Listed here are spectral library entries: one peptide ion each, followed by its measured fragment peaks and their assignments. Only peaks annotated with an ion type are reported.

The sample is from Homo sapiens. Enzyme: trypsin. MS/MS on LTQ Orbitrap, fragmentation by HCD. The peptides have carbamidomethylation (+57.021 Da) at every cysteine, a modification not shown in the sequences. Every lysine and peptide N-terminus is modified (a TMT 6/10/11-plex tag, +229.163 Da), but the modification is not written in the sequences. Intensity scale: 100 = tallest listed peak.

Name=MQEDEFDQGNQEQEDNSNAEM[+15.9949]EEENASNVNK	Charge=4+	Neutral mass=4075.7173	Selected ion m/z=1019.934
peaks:
102.055 [4] imm E,
120.081 [16] imm F,
186.086 [5] QG internal,
202.082 [4] NS internal,
230.170 [25] whole tag,
240.098 [4] QE-H2O internal,
241.081 [11] EE-H2O internal,
243.108 [4] NQ internal,
244.092 [9] DQ internal,
245.076 [3] ED internal,
258.108 [9] QE internal,
259.073 [9] EM[+15.9949]-H2O internal,
259.091 [9] EE internal,
263.102 [4] FD internal,
273.118 [3] SNA internal,
277.084 [10] EM[+15.9949] internal,
315.129 [3] NAE internal,
361.210 [5] b1,
376.275 [28] y1,
388.116 [4] EM[+15.9949]E-H2O internal,
406.126 [4] EM[+15.9949]E internal,
473.291 [8] y2-NH3,
489.269 [12] b2,
490.317 [100] y2,
535.170 [3] EM[+15.9949]EE internal,
589.385 [40] y3,
618.312 [17] b3,
686.401 [5] y4-NH3,
703.428 [28] y4,
733.336 [34] b4,
773.438 [5] y5-NH3,
790.461 [55] y5,
834.384 [4] a5,
861.494 [24] y6,
862.380 [53] b5,
958.517 [3] y7-NH3,
975.546 [19] y7,
981.448 [4] a6,
991.441 [3] b6-H2O,
1009.446 [32] b6,
1104.581 [8] y8,
1106.457 [3] b7-H2O,
1124.474 [65] b7,
1224.538 [3] a8,
1233.613 [3] y9,
1252.533 [27] b8,
1254.521 [4] y20-H2O^2,
1309.553 [15] b9,
1423.591 [8] b10
//
Certainty: high, 99%

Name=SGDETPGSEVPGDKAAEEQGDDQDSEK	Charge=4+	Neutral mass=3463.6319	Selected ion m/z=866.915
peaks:
102.054 [5] imm E,
155.081 [5] PG internal,
171.112 [3] TP-CO internal,
199.070 [8] SE-H2O internal,
199.107 [3] TP internal,
217.081 [3] SE internal,
224.103 [15] PGS-H2O internal,
230.170 [23] whole tag,
242.113 [7] PGS internal,
244.091 [3] DQ internal,
270.107 [3] PGD internal,
343.161 [3] TPGS internal,
371.155 [17] PGSE internal,
376.275 [32] y1,
470.222 [3] PGSEV internal,
489.249 [18] b3,
505.317 [16] y2,
592.348 [48] y3,
618.291 [24] b4,
627.366 [8] PGDK internal,
691.346 [10] a5,
701.329 [14] b5-H2O,
707.376 [24] y4,
719.339 [100] b5,
769.436 [7] PGDKAA internal,
818.410 [11] y5-NH3,
835.433 [16] y5,
873.412 [16] b7,
942.435 [8] b8-H2O,
950.460 [12] y6,
960.448 [10] b8,
1004.491 [10] y14^2,
1061.485 [5] a9,
1062.490 [6] a9+i,
1071.479 [3] b9-H2O,
1089.486 [51] b9,
1108.038 [6] b18^2,
1122.506 [11] y8,
1130.038 [11] y17-H2O^2,
1139.045 [79] y17^2,
1172.063 [6] b19^2,
1188.554 [19] b10,
1250.568 [3] y9
//
Certainty: high, 99%

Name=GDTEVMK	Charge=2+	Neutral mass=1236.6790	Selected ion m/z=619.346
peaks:
102.054 [22] imm E,
230.170 [96] whole tag,
287.191 [5] b1,
376.275 [100] y1,
402.218 [57] b2,
503.264 [7] b3,
507.313 [27] y2,
604.310 [5] a4,
606.383 [36] y3,
610.341 [15] precursor-H2O^2,
632.308 [43] b4,
731.375 [35] b5,
834.425 [6] a6,
862.416 [24] b6
//
Certainty: high, 98%